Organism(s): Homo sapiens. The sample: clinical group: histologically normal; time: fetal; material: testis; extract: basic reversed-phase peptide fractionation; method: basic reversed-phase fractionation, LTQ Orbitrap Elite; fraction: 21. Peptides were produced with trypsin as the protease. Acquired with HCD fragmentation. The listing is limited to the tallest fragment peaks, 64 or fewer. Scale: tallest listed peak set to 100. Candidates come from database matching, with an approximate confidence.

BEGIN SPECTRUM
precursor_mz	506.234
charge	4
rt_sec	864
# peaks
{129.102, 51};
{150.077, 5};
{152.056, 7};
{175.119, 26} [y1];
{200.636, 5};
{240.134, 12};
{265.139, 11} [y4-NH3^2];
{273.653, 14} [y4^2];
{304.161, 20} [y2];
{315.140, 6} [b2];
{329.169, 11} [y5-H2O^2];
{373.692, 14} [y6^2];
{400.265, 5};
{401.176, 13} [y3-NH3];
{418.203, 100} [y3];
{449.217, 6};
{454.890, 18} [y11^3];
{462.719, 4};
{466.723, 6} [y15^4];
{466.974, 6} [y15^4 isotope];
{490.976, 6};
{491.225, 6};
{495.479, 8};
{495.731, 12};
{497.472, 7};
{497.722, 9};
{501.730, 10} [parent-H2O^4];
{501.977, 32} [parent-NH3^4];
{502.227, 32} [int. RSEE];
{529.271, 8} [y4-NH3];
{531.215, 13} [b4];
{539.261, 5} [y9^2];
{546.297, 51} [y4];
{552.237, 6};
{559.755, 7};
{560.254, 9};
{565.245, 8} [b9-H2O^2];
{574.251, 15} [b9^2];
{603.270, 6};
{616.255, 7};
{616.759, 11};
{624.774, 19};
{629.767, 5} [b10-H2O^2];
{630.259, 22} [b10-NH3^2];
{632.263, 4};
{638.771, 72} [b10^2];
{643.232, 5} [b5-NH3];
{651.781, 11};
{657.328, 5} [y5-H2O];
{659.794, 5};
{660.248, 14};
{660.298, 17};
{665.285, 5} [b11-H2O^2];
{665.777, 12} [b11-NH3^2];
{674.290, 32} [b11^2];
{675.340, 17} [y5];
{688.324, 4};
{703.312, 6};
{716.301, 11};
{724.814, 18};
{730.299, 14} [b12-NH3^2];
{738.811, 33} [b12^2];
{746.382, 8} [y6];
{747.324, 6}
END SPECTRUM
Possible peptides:
1. (carb)-DRSEEERTTEAEKNER (99%)
Formula: C77H128N28O36
Monoisotopic mass: 2020.9046 Da
Share of listed intensity explained: 68%
Bonds covered: 12 of 15
Species: Homo sapiens